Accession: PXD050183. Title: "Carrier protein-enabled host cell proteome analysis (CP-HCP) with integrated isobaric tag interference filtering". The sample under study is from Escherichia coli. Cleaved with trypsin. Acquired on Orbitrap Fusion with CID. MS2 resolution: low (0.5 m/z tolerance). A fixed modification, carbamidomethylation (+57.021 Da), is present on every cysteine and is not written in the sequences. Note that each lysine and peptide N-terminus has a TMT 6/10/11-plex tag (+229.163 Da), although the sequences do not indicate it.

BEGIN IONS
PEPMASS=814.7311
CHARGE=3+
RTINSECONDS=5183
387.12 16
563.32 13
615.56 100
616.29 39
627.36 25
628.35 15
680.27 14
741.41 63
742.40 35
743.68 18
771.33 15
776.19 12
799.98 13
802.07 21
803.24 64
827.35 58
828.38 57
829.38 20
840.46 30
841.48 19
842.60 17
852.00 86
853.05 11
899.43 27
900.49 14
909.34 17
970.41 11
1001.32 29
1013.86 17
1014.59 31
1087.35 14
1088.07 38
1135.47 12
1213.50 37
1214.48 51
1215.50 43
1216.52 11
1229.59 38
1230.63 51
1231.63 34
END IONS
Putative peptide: MMFSTPCEPYEVNPILER
Posterior probability: 0.90
Calculated monoisotopic mass: 2441.1632 Da | Share of listed intensity explained: 39% | Protein: Citrate synthase (gltA, P0ABH7) | Protein positions: 201-218 | Precursor neutral mass: 2441.171 Da | Stretches of unproven order: M1-T5, P6-C7, P9-E11, P14-I15, L16-R18
Explained peaks:
- 615.56: y(10)++
- 627.36: y(5)
- 680.27: y(11)++
- 741.41: y(6)
- 742.40: y(6) isotope
- 802.07: b(11)++
- 827.35: b(5)
- 840.46: y(7)
- 841.48: y(7) isotope
- 899.43: b(13)-H2O++
- 1013.86: b(15)++
- 1213.50: b(8)
- 1229.59: y(10)